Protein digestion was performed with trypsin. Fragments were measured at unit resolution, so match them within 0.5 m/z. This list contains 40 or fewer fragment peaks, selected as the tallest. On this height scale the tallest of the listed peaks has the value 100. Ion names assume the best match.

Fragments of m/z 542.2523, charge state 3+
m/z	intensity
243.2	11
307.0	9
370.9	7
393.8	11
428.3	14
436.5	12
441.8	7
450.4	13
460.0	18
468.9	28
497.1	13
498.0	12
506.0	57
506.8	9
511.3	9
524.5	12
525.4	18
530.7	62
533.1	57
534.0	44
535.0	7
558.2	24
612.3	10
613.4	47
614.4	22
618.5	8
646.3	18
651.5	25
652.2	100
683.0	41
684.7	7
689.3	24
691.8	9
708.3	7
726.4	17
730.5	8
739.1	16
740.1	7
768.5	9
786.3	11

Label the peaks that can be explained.
511.3	y_4+
612.3	y_5+ +T
726.4	y_6+ +N
468.9	y_8++ +PL
691.8	y_12++
243.2	b_2+ +LE
558.2	b_5+ +EGE
689.3	b_6+ +M
786.3	b_7+ +P
393.8	b_7++
450.4	b_8++ +L
683.0	b_12++
708.3	y_6-H2O+
460.0	y_8-H2O++
525.4	y_9-H2O++

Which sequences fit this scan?
LEEGEMPLNTYSNK (0.99)

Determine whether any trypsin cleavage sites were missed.
The peptide contains none.

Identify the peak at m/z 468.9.
For m/z 468.9, the assignment is y_8++: the last 8 residues (PLNTYSNK), charge 2+.